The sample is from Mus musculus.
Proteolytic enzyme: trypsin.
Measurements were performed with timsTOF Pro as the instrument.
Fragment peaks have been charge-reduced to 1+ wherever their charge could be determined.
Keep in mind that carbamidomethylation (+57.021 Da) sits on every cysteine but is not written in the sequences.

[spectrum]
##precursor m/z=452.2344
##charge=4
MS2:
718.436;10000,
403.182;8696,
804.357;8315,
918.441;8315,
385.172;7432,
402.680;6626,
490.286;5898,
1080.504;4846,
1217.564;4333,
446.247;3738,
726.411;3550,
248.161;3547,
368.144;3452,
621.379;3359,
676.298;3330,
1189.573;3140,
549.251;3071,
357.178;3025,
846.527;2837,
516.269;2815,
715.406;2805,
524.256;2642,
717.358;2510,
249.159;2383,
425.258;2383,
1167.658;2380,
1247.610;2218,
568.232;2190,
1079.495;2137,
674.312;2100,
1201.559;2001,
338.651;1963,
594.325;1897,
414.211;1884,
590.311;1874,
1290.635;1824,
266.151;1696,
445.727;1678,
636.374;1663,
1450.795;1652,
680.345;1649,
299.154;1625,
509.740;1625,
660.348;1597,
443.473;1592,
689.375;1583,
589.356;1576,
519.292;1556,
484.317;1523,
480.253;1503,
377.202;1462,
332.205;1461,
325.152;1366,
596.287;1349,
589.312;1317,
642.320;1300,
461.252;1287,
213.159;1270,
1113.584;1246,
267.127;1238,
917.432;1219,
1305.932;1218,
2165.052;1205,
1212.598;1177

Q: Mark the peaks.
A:
248.161 → y2
377.202 → y3
490.286 → y4
589.356 → y5
726.411 → y6
1290.635 → y10
403.182 → b3
516.269 → b4
676.298 → b5
338.651 → b5^2
804.357 → b6
402.680 → b6^2
917.432 → b7
1080.504 → b8
1217.564 → b9
1113.584 → y9-NH3
385.172 → b3-H2O
1189.573 → a9
414.211 → int LYH

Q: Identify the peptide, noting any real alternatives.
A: HQHICQLYHVLETK - 0.99